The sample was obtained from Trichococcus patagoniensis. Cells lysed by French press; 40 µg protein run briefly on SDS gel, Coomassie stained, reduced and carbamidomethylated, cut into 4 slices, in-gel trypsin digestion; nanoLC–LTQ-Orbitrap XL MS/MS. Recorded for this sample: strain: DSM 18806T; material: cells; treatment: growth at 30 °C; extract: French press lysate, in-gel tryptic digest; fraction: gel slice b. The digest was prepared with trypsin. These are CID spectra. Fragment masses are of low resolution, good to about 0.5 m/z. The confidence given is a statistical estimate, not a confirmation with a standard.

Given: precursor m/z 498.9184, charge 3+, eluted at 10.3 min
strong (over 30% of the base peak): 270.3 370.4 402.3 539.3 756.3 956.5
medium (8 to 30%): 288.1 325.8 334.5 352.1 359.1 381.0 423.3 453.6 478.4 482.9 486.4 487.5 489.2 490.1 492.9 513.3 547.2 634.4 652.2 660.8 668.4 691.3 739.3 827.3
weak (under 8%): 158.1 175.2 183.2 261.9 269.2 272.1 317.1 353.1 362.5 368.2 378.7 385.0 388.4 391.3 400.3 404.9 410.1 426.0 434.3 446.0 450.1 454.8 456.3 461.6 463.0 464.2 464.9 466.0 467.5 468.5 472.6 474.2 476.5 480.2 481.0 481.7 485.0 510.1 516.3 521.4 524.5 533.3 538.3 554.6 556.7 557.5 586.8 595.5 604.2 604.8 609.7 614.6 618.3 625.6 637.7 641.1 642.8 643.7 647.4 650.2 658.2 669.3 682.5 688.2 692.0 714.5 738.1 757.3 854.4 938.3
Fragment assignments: 175.2 is y1, 270.3 is y2-18 or y4(2+), 288.1 is y2, 370.4 is y6(2+), 402.3 is y3, 423.3 is y10(3+), 482.9 is y8-18(2+), 513.3 is b4, 539.3 is y4, 547.2 is b9(2+) or y9-18(2+), 634.4 is y10(2+), 660.8 is b11(2+), 668.4 is y5, 669.3 is y5 M+1, 691.3 is y11(2+), 739.3 is y6, 756.3 is b6, 757.3 is b6 M+1, 827.3 is b7, 854.4 is y7, 956.5 is b8
Matches: {"LNREQDAEHNLR": "99%"}
Source protein: Tetratricopeptide repeat protein (C8U37_10775, A0A2T5ILK3)
Position in protein: 290-301
Observed mass: 1493.733 Da
Residues the ladder does not order: R3-E4